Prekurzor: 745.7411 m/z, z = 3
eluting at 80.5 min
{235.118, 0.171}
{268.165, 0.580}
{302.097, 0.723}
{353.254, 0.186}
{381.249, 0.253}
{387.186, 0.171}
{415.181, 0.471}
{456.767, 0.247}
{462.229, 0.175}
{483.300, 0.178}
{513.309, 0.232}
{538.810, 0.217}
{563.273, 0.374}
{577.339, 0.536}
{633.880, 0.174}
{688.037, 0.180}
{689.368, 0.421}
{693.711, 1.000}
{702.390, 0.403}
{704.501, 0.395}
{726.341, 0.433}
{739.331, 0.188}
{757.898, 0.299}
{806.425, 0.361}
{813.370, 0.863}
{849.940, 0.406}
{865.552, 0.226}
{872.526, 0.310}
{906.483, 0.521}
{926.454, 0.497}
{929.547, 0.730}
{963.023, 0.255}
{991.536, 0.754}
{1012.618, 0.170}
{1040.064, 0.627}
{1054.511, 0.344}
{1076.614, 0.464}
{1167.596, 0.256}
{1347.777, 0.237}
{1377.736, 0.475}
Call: [Carbamyl]-IPGLLSPHPLLQLSYTATDR - almost certain
Chemical formula: C101H163N27O30; Calculated mass: 2234.2059 Da; Bonds covered: 15 of 19; Residues the ladder does not order: P9-L10, A17-R20
Interpreted peaks:
693.711 → y19+++
813.370 → y7
991.536 → y18++
1040.064 → y19++
268.165 → internal PGL
906.483 → y16++
926.454 → y8
1377.736 → y12
726.341 → y6
689.368 → y12++
849.940 → y15++
563.273 → y5
806.425 → y14++
1054.511 → y9
757.898 → y13++
1167.596 → y10
963.023 → y17++
381.249 → internal PGLL
462.229 → y4
235.118 → internal PH

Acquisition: The sample analysed here came from Homo sapiens. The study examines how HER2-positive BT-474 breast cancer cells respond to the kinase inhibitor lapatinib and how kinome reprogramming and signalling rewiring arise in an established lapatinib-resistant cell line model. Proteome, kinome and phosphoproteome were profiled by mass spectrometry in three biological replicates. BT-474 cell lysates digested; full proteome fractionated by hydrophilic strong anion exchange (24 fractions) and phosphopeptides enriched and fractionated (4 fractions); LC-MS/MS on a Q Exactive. Recorded for this sample: strain: BT-474; material: cultured breast cancer cells; extract: full proteome, hydrophilic strong anion exchange fractionation; fraction: 13. Protease used: trypsin. Fragmentation = HCD.